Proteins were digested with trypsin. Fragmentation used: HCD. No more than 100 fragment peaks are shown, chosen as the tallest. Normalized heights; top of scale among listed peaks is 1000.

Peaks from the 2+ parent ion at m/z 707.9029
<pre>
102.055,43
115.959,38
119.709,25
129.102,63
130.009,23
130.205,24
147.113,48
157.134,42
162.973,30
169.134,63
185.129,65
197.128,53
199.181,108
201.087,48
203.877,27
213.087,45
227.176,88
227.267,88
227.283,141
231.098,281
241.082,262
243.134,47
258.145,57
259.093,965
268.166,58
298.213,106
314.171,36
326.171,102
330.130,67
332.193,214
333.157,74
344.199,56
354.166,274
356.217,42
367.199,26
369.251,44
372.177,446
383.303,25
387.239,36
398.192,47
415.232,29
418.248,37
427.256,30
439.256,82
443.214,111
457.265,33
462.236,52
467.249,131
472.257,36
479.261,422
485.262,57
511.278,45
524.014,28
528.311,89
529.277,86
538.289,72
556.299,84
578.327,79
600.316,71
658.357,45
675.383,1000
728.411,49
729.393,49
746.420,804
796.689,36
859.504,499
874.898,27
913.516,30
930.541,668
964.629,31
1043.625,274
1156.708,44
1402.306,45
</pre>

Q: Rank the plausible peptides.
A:
- EELLAIAPVFGQK, probability 0.99

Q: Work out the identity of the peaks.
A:
147.11  y1 +K
332.19  y3 +GQ
479.26  y4 +F
578.33  y5 +V
675.38  y6 +P
746.42  y7 +A
859.50  y8 +I
930.54  y9 +A
1043.63  y10 +L
1156.71  y11 +L
259.09  b2 +EE
372.18  b3 +L
485.26  b4 +L
556.30  b5 +A
129.10  y1-H2O
258.15  y2-NH3
462.24  y4-NH3
658.36  y6-NH3
729.39  y7-NH3
913.52  y9-NH3
457.27  y9-NH3++
241.08  b2-H2O
354.17  b3-H2O
467.25  b4-H2O
538.29  b5-H2O
102.06  a1
231.10  a2
157.13  int(LA-CO)
169.13  int(PV-CO)
185.13  int(LA)
197.13  int(PV)
199.18  int(LL-CO)
227.18  int(LL)
243.13  int(EL)
268.17  int(APV)
298.21  int(LLA)
333.16  int(FGQ)
344.20  int(PVF)
356.22  int(ELL)
369.25  int(LAIA)
415.23  int(APVF)
427.26  int(ELLA)
529.28  int(PVFGQ)

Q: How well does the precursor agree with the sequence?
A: A theoretical m/z of 707.9007 puts the error at +3.2 ppm.